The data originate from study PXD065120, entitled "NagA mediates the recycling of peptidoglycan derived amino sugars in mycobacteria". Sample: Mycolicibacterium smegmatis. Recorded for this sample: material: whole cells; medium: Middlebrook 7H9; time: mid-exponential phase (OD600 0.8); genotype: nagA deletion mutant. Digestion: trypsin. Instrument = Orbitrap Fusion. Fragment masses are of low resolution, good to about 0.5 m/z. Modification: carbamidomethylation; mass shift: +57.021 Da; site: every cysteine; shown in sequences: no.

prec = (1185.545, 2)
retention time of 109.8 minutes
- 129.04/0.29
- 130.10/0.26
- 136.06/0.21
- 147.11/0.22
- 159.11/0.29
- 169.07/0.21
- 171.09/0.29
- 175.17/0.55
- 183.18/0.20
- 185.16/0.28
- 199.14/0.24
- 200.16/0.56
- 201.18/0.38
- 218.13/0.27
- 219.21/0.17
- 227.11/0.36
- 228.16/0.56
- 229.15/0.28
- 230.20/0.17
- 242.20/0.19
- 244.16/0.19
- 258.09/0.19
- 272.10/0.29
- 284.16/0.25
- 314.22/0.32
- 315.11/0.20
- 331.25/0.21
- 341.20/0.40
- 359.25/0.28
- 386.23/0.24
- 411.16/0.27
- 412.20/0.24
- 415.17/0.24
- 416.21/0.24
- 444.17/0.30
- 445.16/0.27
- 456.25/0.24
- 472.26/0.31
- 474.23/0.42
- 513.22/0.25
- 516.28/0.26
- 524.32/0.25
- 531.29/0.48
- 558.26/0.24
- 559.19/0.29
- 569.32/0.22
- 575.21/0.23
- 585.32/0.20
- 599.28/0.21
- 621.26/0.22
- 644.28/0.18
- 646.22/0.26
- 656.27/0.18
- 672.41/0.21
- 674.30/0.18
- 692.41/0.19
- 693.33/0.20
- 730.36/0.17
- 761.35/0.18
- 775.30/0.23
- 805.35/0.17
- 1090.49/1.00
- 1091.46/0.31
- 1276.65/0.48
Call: AAGFDAVEFWWPFAEATPSDR
Conf.: 90%
Mods: none | Formula: C112H148N26O32 | Matched intensity: 32% | From protein: Hydroxypyruvate isomerase, putative (MSMEG_5478, A0R3H8) | Position in protein: 28-48 | Observed mass: 2369.075 Da | Residues whose order the peaks leave open: A1-G3, F4-E8, F9-W10, P12-A14, P18-D20
Interpreted peaks: [(175.17, "y1"), (474.23, "y4"), (575.21, "y5"), (646.22, "y6"), (775.30, "y7"), (1090.49, "y10"), (1276.65, "y11"), (805.35, "y13^2"), (200.16, "b3"), (761.35, "b8"), (359.25, "y3-H2O"), (456.25, "y4-H2O"), (558.26, "y5-NH3"), (444.17, "b5-H2O"), (159.11, "imm(W)"), (1091.46, "y10+i")]